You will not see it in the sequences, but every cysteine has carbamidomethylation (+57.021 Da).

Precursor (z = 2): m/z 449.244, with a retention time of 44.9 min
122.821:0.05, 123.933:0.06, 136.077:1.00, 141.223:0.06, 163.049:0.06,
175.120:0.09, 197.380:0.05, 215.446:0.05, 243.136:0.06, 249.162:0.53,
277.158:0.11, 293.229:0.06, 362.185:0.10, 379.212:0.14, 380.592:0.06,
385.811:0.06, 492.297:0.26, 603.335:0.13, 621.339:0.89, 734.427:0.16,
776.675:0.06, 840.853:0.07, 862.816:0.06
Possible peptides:
* YIEIFGR, 99%
Calculated monoisotopic mass: 896.4756 Da
Bond coverage: 5 of 6
Precursor neutral mass: 896.473 Da
Specificity: one end was not made by the enzyme
Order not fixed by the main ion series: F5-G6
Assigned peaks: 175.120 y1, 379.212 y3, 492.297 y4, 621.339 y5, 734.427 y6, 277.158 b2, 362.185 y3-NH3, 603.335 y5-H2O, 249.162 a2, 243.136 internal IE, 136.077 Imm-Y

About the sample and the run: Protein cleavage by trypsin. Run on Orbitrap Exploris 480, fragmented with HCD.